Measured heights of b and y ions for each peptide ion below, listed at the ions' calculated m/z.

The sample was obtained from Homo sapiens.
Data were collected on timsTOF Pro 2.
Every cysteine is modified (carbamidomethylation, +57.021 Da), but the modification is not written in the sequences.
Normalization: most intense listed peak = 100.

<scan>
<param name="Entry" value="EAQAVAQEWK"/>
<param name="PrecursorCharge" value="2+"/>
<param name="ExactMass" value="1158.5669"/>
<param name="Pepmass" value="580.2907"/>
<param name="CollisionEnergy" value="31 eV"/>
<moz>329.146 333.192 400.183 462.235 499.251 570.288 590.293 661.330 698.347 760.399 827.389 831.436 959.495 1013.469 1030.532</moz>
<i>12 22 12 4 7 8 34 100 18 53 9 46 16 5 6</i>
<ion>"b3" "y2" "b4" "y3" "b5" "b6" "y4" "y5" "b7" "y6" "b8" "y7" "y8" "b9" "y9"</ion>
</scan>

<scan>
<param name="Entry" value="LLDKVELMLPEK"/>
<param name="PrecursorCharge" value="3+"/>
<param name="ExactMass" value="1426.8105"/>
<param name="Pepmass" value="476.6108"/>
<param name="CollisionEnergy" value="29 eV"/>
<moz>342.202 373.208 471.770 486.292 543.815 569.366 601.328 617.333 641.360 657.870 698.408 730.417 811.492 859.459 942.533 958.528 1055.617 1201.650</moz>
<i>23 100 22 29 46 28 26 48 28 41 65 36 50 35 19 37 11 13</i>
<ion>"b3" "y3" "b8 2+" "y4" "y9 2+" "b5" "y10 2+" "y5" "b11 2+" "y11 2+" "b6" "y6" "b7" "y7" "b8" "y8" "b9" "y10"</ion>
</scan>

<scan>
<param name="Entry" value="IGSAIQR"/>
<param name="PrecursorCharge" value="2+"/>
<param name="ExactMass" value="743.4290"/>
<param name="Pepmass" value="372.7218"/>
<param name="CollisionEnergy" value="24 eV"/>
<moz>258.145 303.178 329.182 416.262 487.299 570.325 574.331 631.352</moz>
<i>13 14 16 19 14 4 11 100</i>
<ion>"b3" "y2" "b4" "y3" "y4" "b6" "y5" "y6"</ion>
</scan>

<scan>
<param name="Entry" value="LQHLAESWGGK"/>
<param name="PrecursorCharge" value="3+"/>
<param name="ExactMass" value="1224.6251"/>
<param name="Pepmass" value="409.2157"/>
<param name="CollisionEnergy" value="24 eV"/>
<moz>204.134 261.156 379.209 447.235 492.293 492.749 534.267 556.778 563.330 663.310 692.373 734.347 779.405 847.431</moz>
<i>53 78 53 26 24 57 96 62 71 53 34 39 23 100</i>
<ion>"y2" "y3" "b3" "y4" "b4" "y9 2+" "y5" "y10 2+" "b5" "y6" "b6" "y7" "b7" "y8"</ion>
</scan>